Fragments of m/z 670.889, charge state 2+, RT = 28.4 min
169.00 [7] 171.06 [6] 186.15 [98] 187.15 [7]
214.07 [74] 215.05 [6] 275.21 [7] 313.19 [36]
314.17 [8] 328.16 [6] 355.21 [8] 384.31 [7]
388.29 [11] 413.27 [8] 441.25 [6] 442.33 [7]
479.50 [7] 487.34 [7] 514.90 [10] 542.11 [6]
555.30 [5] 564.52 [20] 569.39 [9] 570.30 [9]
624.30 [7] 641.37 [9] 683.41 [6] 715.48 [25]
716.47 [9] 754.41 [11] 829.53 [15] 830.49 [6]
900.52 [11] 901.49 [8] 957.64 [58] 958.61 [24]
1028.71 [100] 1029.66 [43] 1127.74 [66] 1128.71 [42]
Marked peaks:
y2 275.21
y3 388.29
y4 487.34
y6 715.48
y7 829.53
y8 900.52
y9 957.64
y9++ 479.50
y10 1028.71
y10++ 514.90
y11 1127.74
y11++ 564.52
b2 214.07
b3 313.19
b4 384.31
b5 441.25
a2 186.15
a5 413.27
y6 13C 716.47
y7 13C 830.49
y8 13C 901.49
y9 13C 958.61
y10 13C 1029.66
y11 13C 1128.71
Leading candidate: NVVAGANPMVLKK
Certainty: 99%
Mods: none
Theoretical neutral mass: 1339.7646 Da
Intensity explained: 86%
Bonds covered: 9 of 12
Observed mass: 1339.763 Da
Stretches of unproven order: N1-V2, P8-M9

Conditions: Recorded for this sample: organism: enrichment culture (Acetobacterium wieringae and Comamonas sp.); material: cells; medium: H2/bicarbonate minimal medium; treatment: no isoprene; time: 10 days. The enzyme used for digestion was trypsin. Fragmentation: HCD; instrument: Orbitrap Fusion Lumos. Fragments were measured at unit resolution, so match them within 0.5 m/z.